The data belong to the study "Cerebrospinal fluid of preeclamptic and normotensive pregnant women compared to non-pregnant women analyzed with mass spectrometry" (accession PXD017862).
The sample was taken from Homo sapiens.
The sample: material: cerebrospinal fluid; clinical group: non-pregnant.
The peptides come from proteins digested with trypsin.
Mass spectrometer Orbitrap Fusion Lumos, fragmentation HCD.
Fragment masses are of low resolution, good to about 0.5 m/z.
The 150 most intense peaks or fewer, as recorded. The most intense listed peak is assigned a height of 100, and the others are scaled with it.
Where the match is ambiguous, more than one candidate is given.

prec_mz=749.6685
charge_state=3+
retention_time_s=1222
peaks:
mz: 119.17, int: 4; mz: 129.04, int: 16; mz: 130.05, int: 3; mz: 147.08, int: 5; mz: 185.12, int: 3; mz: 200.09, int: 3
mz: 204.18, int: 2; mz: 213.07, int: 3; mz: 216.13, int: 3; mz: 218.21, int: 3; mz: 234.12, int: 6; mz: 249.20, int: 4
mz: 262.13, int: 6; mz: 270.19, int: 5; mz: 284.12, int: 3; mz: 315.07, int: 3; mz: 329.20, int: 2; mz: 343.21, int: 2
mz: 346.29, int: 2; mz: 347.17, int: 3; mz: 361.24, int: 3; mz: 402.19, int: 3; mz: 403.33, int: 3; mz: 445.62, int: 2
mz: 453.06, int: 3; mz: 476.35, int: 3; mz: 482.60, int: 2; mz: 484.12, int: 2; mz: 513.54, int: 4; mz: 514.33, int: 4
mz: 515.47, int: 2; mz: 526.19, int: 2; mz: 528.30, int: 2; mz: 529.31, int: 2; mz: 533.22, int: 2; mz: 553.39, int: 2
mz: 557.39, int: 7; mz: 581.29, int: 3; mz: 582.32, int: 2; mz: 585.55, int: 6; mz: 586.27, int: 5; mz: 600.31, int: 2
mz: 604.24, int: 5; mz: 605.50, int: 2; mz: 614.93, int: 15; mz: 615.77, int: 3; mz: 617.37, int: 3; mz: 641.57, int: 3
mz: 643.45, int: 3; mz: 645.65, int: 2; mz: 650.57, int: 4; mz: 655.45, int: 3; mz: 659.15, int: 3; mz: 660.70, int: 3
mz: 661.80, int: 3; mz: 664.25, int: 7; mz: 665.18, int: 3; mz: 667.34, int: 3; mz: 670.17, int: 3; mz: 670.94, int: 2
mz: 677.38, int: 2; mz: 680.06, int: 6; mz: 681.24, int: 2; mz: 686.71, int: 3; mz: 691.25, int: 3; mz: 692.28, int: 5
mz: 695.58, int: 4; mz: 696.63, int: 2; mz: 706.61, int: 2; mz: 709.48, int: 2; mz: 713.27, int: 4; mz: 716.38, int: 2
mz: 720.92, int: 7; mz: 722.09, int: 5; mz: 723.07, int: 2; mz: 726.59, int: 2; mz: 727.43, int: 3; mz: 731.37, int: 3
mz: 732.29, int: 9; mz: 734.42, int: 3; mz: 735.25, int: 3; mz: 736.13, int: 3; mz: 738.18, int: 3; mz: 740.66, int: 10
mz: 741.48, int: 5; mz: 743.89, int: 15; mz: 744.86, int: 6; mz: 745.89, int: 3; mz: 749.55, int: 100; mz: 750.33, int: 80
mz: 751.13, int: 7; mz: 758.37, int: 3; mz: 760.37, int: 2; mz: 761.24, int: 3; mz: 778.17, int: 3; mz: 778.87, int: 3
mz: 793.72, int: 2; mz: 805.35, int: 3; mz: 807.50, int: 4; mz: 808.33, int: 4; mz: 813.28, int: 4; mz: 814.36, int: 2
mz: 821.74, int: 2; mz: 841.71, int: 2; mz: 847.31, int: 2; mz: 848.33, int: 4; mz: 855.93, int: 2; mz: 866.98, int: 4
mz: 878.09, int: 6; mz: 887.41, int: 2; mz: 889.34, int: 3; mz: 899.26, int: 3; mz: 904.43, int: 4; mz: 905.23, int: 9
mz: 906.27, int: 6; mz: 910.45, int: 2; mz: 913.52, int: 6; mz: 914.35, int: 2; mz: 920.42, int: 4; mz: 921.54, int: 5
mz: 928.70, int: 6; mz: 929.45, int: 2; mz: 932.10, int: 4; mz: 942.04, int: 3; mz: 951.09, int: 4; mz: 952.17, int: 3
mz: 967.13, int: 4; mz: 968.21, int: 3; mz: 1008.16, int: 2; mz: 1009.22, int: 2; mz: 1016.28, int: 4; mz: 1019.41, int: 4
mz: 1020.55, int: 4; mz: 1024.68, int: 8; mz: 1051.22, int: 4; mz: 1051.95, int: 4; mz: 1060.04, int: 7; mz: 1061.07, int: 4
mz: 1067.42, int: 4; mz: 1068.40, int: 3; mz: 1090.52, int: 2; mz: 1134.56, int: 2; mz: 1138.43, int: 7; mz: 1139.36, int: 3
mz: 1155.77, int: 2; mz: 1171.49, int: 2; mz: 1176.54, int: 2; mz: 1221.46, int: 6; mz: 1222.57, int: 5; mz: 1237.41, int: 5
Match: KAN(deam)DESNEHSDVIDSQ(deam)ELSK (likely); alternatively KANDESN(deam)EHSDVIDSQ(deam)ELSK (long shot)
Protein: Osteopontin (SPP1, P10451)
Observed mass: 2245.984 Da
Fragment assignments under the best match: 129.04 y1-H2O, 147.08 y1, 200.09 b2, 234.12 y2, 315.07 b3, 347.17 y3, 476.35 y4, 557.39 b10^2, 614.93 b11^2, 664.25 b12^2, 680.06 y12^2, 692.28 y6, 720.92 b13^2, 743.89 precursor-H2O^3, 760.37 b7, 807.50 y7, 889.34 b8, 920.42 y8, 951.09 b17^2, 967.13 y17^2, 1019.41 y9, 1024.68 y18^2, 1060.04 y19^2, 1134.56 y10, 1221.46 y11, 1222.57 y11+i